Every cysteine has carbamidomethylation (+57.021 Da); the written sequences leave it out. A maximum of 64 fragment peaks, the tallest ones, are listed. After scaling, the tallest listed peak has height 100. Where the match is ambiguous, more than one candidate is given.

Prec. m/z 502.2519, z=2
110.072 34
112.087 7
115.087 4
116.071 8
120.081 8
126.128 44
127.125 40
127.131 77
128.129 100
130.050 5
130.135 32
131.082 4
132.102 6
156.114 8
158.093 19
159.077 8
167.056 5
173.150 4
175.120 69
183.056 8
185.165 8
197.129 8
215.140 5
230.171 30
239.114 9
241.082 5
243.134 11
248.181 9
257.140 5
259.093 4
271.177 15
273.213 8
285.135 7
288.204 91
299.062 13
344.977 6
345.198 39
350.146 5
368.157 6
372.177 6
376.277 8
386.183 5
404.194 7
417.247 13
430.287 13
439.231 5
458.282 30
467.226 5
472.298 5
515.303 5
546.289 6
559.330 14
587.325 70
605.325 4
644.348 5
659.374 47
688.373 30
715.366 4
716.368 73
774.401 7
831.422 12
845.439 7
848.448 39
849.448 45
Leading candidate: SAADLEQ[Deamidated]LR [strong, 90%]
Mods: deamidation on Q7
Bond coverage: 7 of 8
Observed mass: 1002.489 Da
Matched peaks:
112.087,imm R-NH3
131.082,a2
158.093,y1-NH3
159.077,b2
175.120,y1
271.177,y2-NH3
288.204,y2
372.177,int. LEQ[Deamidated]
417.247,y3
546.289,y4
659.374,y5
774.401,y6
845.439,y7

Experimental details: The specimen is from Mus musculus. The sample: strain: C57BL/6J; material: pancreatic islets.